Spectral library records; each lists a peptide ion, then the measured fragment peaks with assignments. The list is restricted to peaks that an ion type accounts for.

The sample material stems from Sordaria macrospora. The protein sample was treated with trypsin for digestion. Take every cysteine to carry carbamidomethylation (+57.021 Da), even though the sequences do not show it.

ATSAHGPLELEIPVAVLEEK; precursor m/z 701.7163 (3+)
884.507 ... 100 [y8]
1106.543 ... 58 [b11]
864.419 ... 34 [b9]
688.387 ... 22 [y6]
977.505 ... 20 [b10]
169.133 ... 12 [int(PV-CO)]
518.282 ... 12 [y4]
197.128 ... 8 [int(PV)]
1220.633 ... 8 [b12 isotope]
268.165 ... 8 [int(GPL)]
617.350 ... 8 [y5]
367.233 ... 8 [int(PVAV)]
1219.639 ... 8 [b12]
243.134 ... 7 [int(LE)]
735.378 ... 7 [b8]
787.457 ... 6 [y7]
609.364 ... 5 [int(PVAVLE)]
525.241 ... 5 [b6]
480.316 ... 5 [int(PVAVL)]
1078.547 ... 4 [a11]
468.220 ... 4 [b5]
215.139 ... 4 [int(LE-CO)]
997.583 ... 4 [y9]
276.154 ... 3 [y2]
387.186 ... 3 [y3-H2O]
258.144 ... 2 [y2-H2O]
405.198 ... 2 [y3]
1126.623 ... 2 [y10]
372.174 ... 2 [int(ELE)]
846.402 ... 2 [b9-H2O]
959.491 ... 2 [b10-H2O]
ID confidence: 99%

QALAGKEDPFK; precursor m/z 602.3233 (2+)
391.234 ... 100 [y3]
891.457 ... 48 [y8]
820.420 ... 42 [y7]
593.317 ... 41 [precursor-H2O++]
1004.540 ... 39 [y9]
796.385 ... 37 [b8-NH3]
795.403 ... 35 [b8-H2O]
147.113 ... 27 [y1]
200.103 ... 26 [b2]
86.097 ... 24 [immonium L/I]
129.102 ... 24 [y1-H2O]
593.808 ... 23 [precursor-NH3++]
172.108 ... 21 [a2]
296.161 ... 20 [b3-NH3]
182.093 ... 19 [b2-H2O]
313.187 ... 18 [b3]
294.180 ... 16 [y2]
245.128 ... 13 [int(PF)]
130.087 ... 12 [y1-NH3]
506.262 ... 11 [y4]
430.191 ... 10 [int(GKED)]
813.407 ... 10 [b8]
84.081 ... 10 [immonium K-NH3]
217.134 ... 10 [int(PF-CO)]
635.302 ... 8 [y5]
446.231 ... 8 [y8++]
186.124 ... 8 [int(GK)]
366.212 ... 7 [b4-H2O]
502.774 ... 7 [y9++]
101.071 ... 6 [a1]
183.077 ... 6 [b2-NH3]
295.177 ... 5 [b3-H2O]
ID confidence: 99%

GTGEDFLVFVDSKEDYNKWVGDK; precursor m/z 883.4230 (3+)
1928.935 ... 100 [y16]
1829.864 ... 96 [y15]
2042.017 ... 64 [y17]
2189.087 ... 42 [y18]
1468.704 ... 33 [y12]
319.161 ... 27 [y3]
1583.737 ... 24 [y13]
604.308 ... 22 [y5]
1682.782 ... 22 [y14]
187.071 ... 18 [int(GE)]
418.229 ... 17 [y4]
198.088 ... 16 [b3-H2O]
1009.512 ... 15 [y8]
302.098 ... 14 [int(GED)]
1253.582 ... 14 [y10]
376.186 ... 12 [int(DFL)]
1811.857 ... 11 [y15-H2O]
702.302 ... 10 [b7-H2O]
442.157 ... 9 [b5-H2O]
263.102 ... 9 [int(DF)]
1124.531 ... 9 [y9]
360.228 ... 8 [int(FLV)]
2472.145 ... 7 [y21-H2O]
589.229 ... 7 [b6-H2O]
261.159 ... 7 [int(FL)]
247.143 ... 6 [int(VF)]
1152.558 ... 6 [y19++]
801.375 ... 6 [b8-H2O]
219.149 ... 6 [int(VF-CO)]
846.440 ... 6 [y7]
2024.023 ... 6 [y17-H2O]
ID confidence: 99%

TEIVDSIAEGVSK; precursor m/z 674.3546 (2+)
231.098 ... 100 [b2]
905.458 ... 61 [y9]
1004.525 ... 56 [y10]
203.102 ... 36 [a2]
344.182 ... 31 [b3]
1117.610 ... 29 [y11]
590.315 ... 23 [y6]
790.431 ... 21 [y8]
390.235 ... 15 [y4]
519.277 ... 12 [y5]
185.164 ... 10 [int(IV-CO)]
703.398 ... 9 [y7]
234.145 ... 9 [y2]
328.186 ... 6 [int(IVD)]
213.160 ... 5 [int(IV)]
147.113 ... 4 [y1]
443.250 ... 2 [b4]
986.520 ... 2 [y10-H2O]
887.444 ... 2 [y9-H2O]
129.102 ... 2 [y1-H2O]
187.072 ... 2 [int(EG)]
425.241 ... 2 [b4-H2O]
333.213 ... 2 [y3]
ID confidence: 99%

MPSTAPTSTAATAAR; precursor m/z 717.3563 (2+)
946.495 ... 100 [y10]
1017.522 ... 16 [y11]
1205.611 ... 15 [y13]
357.176 ... 9 [int(PSTA)]
1118.579 ... 8 [y12]
268.129 ... 8 [int(PST-H2O)]
488.216 ... 7 [b5]
748.394 ... 6 [y8]
460.220 ... 6 [a5]
849.443 ... 6 [y9]
104.051 ... 5 [immonium M]
399.168 ... 5 [b4-H2O]
470.205 ... 5 [b5-H2O]
316.130 ... 5 [b3]
201.106 ... 5 [a2]
229.101 ... 5 [b2]
286.139 ... 3 [int(PST)]
560.311 ... 3 [y6]
651.833 ... 3 [y14++]
185.091 ... 2 [int(PS)]
175.119 ... 2 [y1]
417.179 ... 2 [b4]
661.363 ... 2 [y7]
928.480 ... 1 [y10-H2O]
298.121 ... 1 [b3-H2O]
489.280 ... 1 [y5]
ID confidence: 99%

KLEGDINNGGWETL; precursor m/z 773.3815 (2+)
159.092 ... 100 [immonium W]
233.149 ... 97 [y2]
998.486 ... 86 [b10]
1184.562 ... 60 [b11]
132.102 ... 40 [y1]
1313.624 ... 38 [b12]
981.469 ... 26 [b10-NH3]
656.359 ... 23 [b6]
884.448 ... 21 [b8]
1167.533 ... 21 [b11-NH3]
543.283 ... 19 [b5]
215.138 ... 16 [y2-H2O]
941.456 ... 15 [b9]
770.399 ... 14 [b7]
628.363 ... 13 [a6]
316.128 ... 12 [int(WE)]
371.229 ... 12 [b3]
344.180 ... 11 [y3-H2O]
244.108 ... 11 [int(GW)]
980.463 ... 10 [b10-H2O]
ID confidence: 99%